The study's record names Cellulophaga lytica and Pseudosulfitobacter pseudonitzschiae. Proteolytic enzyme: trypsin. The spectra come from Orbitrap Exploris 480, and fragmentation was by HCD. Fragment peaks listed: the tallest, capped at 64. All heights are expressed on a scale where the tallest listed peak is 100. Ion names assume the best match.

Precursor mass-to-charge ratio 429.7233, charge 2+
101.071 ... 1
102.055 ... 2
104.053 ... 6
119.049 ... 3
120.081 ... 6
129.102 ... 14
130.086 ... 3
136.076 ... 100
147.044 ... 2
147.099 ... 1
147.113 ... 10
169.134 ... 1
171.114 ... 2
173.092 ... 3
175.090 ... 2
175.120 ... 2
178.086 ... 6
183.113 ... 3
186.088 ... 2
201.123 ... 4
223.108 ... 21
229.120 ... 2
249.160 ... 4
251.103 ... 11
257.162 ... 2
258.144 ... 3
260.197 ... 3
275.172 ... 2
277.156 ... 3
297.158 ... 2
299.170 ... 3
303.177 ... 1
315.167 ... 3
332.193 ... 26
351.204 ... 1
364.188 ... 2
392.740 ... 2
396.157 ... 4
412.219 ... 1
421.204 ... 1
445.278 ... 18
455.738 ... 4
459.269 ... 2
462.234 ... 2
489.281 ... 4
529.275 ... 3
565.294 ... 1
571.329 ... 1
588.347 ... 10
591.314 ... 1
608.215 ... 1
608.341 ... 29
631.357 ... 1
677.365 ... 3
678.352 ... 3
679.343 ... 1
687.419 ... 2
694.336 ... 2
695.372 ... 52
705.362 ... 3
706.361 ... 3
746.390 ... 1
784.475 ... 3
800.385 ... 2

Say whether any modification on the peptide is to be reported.
None to report.

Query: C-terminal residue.
Lysine, i.e. K.

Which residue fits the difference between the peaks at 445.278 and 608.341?
Delta = 163.063; match: tyrosine (Y) (residue mass 163.063).

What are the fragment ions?
imm. Q = 101.071, y1-H2O = 129.102, y1-NH3 = 130.086, imm. Y = 136.076, y1 = 147.113, IG internal = 171.114, GQ internal = 186.088, a2 = 223.108, YI-CO internal = 249.160, b2 = 251.103, y2-H2O = 257.162, y2-NH3 = 258.144, y2 = 275.172, YI internal = 277.156, IGQ internal = 299.170, y3-NH3 = 315.167, y3 = 332.193, SYI internal = 364.188, b3-H2O = 396.157, p-NH3++ = 421.204, y4 = 445.278, YIGQ internal = 462.234, y5-NH3 = 591.314, y5 = 608.341, y6-H2O = 677.365, y6-NH3 = 678.352, y6 = 695.372

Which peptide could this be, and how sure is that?
YSYIGQK
P(correct): 0.99

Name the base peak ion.
The ion imm. Y accounts for m/z 136.076: the immonium ion of tyrosine.

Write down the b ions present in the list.
b2.